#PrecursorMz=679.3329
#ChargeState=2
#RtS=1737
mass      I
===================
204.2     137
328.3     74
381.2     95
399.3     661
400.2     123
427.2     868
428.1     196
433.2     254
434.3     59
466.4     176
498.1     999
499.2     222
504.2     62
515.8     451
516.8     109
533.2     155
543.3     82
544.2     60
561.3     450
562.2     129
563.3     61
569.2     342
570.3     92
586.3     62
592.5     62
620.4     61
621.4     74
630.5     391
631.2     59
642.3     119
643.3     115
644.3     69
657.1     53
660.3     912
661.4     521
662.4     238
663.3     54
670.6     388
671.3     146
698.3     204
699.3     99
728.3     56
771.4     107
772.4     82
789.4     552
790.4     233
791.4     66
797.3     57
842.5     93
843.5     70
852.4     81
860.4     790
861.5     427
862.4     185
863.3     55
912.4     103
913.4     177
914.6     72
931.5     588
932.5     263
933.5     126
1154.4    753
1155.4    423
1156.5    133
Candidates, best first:
1. [Gln->pyro-Glu]-QTDVAAEVKNDGK [99%]
PTMs: cyclisation to pyroglutamate on the N-terminus | Elemental formula: C56H92N16O23 | Theoretical neutral mass: 1356.6521 Da | Cleavages seen: 8 of 12 | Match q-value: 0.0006 | Observed mass: 1356.651 Da
Peaks accounted for: y2 204.2, y4 433.2, y5 561.3, y6 660.3, y7 789.4, y8 860.4, y9 931.5, y9²⁺ 466.4, y10²⁺ 515.8, b3 328.3, b4 427.2, b5 498.1, b6 569.2, b7 698.3, b8 797.3, b11 1154.4, y5-H2O 543.3, y6-H2O 642.3, y7-H2O 771.4, y8-H2O 842.5, y9-H2O 913.4, prec-H2O²⁺ 670.6, prec-NH3²⁺ 671.3, b4 iso1 428.1, y4 iso1 434.3, b5 iso1 499.2, y5 iso1 562.2, b6 iso1 570.3, y6 iso1 661.4, b7 iso1 699.3, y7 iso1 790.4, y8 iso1 861.5, y9-H2O iso1 914.6, y9 iso1 932.5, b11 iso1 1155.4

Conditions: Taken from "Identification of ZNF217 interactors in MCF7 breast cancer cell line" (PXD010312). The material is from Homo sapiens. Sample details: strain: MCF7; material: cells; treatment: pull-down with anti-ZNF217 antibody (RIME). The protease used was trypsin. The instrument was LTQ Orbitrap, and the fragmentation method was CID. Fragment tolerance: 0.5 m/z.